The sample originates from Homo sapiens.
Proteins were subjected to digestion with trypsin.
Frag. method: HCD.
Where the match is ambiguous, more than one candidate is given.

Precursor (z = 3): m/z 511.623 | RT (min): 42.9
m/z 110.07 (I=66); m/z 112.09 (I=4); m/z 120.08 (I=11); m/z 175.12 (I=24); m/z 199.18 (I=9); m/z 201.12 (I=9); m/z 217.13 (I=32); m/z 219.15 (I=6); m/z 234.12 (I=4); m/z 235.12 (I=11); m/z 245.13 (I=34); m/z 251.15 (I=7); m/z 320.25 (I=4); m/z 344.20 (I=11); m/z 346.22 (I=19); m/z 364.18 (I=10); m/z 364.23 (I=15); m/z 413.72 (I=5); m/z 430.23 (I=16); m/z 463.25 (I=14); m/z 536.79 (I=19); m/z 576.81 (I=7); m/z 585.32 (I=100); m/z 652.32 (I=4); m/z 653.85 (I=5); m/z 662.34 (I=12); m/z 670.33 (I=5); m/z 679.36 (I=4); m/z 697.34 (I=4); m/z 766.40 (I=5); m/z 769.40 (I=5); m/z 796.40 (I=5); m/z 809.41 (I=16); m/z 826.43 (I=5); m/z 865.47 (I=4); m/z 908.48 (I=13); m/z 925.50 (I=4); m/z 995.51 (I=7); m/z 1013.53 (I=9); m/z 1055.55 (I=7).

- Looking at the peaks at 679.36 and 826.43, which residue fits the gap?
  Gap 147.07: phenylalanine (F), residue mass 147.07.

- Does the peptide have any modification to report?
  No modification to report.

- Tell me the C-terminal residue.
  Arginine, written R.

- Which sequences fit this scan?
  {"LLHPFVFGQYRR": "high, 99%"}

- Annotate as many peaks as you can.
  585.32 y9²⁺, 110.07 imm. H, 245.13 PF internal, 217.13 PF-CO internal, 175.12 y1, 346.22 b3-H2O, 536.79 y8²⁺, 809.41 y6-NH3, 364.23 b3, 463.25 y7²⁺, 908.48 y7-NH3, 662.34 y5-NH3, 120.08 imm. F, 344.20 PFV internal, 235.12 HP internal, 199.18 a2, 251.15 LH internal, 576.81 y9-NH3²⁺, 1055.55 y8-NH3, 653.85 y10²⁺, 413.72 y6²⁺, 826.43 y6, 679.36 y5, 925.50 y7, 112.09 imm. R-NH3

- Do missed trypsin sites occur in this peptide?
  Count: 1. Location: after R11.

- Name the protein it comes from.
  DENN domain-containing protein 10 (DENND10, Q8TCE6), residues 55 to 66 (shared; other genes: 1).